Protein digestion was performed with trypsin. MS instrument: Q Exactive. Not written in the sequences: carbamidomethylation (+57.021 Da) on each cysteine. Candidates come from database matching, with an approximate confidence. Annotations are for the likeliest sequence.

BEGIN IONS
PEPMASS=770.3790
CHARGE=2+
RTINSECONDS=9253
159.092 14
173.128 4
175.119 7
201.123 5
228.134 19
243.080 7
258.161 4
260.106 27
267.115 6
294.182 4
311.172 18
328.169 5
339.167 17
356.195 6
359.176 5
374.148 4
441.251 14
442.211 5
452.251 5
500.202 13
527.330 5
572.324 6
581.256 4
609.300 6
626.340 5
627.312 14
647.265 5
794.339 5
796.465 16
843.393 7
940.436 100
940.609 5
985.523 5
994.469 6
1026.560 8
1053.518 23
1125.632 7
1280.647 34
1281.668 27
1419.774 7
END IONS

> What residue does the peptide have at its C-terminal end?
Lysine, symbol K.

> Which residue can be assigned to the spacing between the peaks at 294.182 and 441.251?
The step is 147.069; phenylalanine (F) has residue mass 147.068 and matches it.

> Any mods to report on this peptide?
No, none.

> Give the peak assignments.
y2+ +FK (294.182) | y3+ +F (441.251) | y5+ +GE (627.312) | y7+ +SE (843.393) | y8+ +P (940.436) | y9+ +L (1053.518) | y12+ +GGL (1280.647) | b2+ +MQ (260.106) | b4+ +GG (374.148) | y5-H2O+ (609.300) | b2-NH3+ (243.080) | int(GGL) (228.134) | int(QGGL) (356.195) | int(PSEGEF) (647.265)

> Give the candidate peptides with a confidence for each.
MQGGLLPSEGEFFK - confident

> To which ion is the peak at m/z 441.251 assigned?
What appears at m/z 441.251 is y3+, namely the last 3 residues (FFK), charge 1+.

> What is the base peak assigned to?
m/z 940.436 corresponds to y8+, i.e. the last 8 residues (PSEGEFFK), charge 1+.

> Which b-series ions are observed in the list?
b2 and b4.